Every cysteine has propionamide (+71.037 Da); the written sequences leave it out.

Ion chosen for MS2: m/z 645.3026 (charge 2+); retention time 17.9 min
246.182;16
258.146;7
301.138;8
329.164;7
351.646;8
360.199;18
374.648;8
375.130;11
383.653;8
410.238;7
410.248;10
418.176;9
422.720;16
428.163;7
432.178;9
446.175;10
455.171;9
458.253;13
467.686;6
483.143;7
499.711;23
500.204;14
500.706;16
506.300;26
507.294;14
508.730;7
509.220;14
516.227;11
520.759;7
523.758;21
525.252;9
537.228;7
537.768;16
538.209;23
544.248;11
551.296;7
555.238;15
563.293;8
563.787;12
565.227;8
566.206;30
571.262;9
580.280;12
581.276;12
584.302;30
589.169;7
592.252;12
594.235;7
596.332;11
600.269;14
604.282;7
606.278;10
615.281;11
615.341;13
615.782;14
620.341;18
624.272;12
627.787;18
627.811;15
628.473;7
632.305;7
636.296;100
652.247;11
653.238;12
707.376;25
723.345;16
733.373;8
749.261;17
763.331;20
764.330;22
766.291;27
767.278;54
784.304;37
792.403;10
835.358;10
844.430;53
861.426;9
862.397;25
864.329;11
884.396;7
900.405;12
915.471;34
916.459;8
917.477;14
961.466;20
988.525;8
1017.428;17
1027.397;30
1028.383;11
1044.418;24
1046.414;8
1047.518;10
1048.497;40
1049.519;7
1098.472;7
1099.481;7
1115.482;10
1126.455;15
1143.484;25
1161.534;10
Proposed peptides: {"QDMAHSNPYVK": "99%"}
Modifications: none
Monoisotopic mass: 1288.5870 Da
Cleavages seen: 9 of 10
Organism: Homo sapiens
Observed mass: 1288.591 Da
Order not shown by the fragments: P8-Y9
Fragment annotation:
parent-H2O++ 636.296
b7-NH3 767.278
y7 844.430
b7 784.304
y8 915.471
b5-NH3 566.206
b9-NH3 1027.397
b7-H2O 766.291
y4 506.300
b10 1143.484
y6 707.376
b9 1044.418
y9++ 523.758
y5 620.341
y7++ 422.720
y2 246.182
b10-NH3 1126.455
y10++ 581.276
b6-NH3 653.238
b8-NH3 864.329
b6-H2O 652.247
b3 375.130
b4 446.175
y10 1161.534
int. DMAH 455.171
b8-H2O++ 432.178
a4 418.176
b7-H2O++ 383.653
b5-H2O 565.227
b4-H2O 428.163

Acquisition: Organism: Homo sapiens. Experimental condition: material: cerebral cortex; clinical group: chronic traumatic encephalopathy; extract: sarkosyl-insoluble fraction. Digest: trypsin. The mass spectrometer was timsTOF Pro.